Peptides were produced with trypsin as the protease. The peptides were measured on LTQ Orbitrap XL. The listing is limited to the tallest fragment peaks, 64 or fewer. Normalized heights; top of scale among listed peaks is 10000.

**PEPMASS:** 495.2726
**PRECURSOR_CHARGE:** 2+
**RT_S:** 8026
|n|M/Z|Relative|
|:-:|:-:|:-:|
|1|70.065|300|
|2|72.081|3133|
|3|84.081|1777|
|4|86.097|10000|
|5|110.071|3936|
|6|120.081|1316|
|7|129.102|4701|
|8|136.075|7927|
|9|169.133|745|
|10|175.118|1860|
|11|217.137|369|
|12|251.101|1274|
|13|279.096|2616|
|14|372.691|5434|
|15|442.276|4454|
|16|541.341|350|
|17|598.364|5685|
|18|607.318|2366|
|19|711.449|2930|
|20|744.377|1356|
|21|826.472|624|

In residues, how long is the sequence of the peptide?
Number of residues: 9.

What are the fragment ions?
ion	m/z
y1 +R	175.118
y4 +GPL	442.276
y5 +V	541.341
y6 +G	598.364
y7 +L	711.449
y8 +D	826.472
b2 +YD	279.096
a2	251.101
immonium P	70.065
immonium V	72.081
immonium L/I	86.097
immonium Y	136.075

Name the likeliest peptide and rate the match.
YDLGVGPLR
Reliability: 99%

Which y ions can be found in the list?
y1, y4, y5, y6, y7 and y8.

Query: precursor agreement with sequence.
That is an error of -3.6 ppm, since the calculated m/z is 495.2744.